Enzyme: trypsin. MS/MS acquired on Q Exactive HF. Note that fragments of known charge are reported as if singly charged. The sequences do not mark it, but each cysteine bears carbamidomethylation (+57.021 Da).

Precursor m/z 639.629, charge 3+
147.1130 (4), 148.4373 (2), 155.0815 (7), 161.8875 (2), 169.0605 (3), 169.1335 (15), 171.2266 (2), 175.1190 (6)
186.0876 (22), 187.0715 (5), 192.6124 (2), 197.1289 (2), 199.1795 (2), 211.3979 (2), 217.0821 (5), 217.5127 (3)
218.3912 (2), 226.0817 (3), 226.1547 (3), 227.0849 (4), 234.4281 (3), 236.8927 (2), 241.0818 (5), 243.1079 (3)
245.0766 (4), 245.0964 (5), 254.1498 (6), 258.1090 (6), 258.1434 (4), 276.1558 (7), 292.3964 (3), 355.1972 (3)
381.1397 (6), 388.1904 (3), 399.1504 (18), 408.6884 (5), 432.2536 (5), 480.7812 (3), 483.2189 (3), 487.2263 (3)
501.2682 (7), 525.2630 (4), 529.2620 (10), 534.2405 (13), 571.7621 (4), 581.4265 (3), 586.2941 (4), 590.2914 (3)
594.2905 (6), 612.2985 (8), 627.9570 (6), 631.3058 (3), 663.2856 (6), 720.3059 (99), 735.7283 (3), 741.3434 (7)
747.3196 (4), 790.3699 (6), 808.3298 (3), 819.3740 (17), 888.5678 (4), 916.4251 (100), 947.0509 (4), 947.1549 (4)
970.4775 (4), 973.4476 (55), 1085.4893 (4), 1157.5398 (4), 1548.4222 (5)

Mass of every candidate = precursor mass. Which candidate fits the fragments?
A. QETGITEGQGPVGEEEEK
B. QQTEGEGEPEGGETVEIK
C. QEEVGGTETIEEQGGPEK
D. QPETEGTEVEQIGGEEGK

Best fit: A
Ion matches (b and y): 11 for A, 2 for B, 3 for C and 1 for D.

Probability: 99%
Fragment matches:
y1 147.1130
y2 276.1558
y4 534.2405
y5 663.2856
y6 720.3059
y7 819.3740
y8 916.4251
y9 973.4476
y9^2 487.2263
b2 258.1090
b5 529.2620
y2-H2O 258.1434
b2-NH3 241.0818
b4-NH3 399.1504
b6-H2O 612.2985
b7-H2O 741.3434
a5 501.2682
int(GP) 155.0815
int(EG-H2O) 169.0605
int(PV-CO) 169.1335
int(GQ) 186.0876
int(EG) 187.0715
int(PV) 197.1289
int(GQG) 243.1079
int(GPV) 254.1498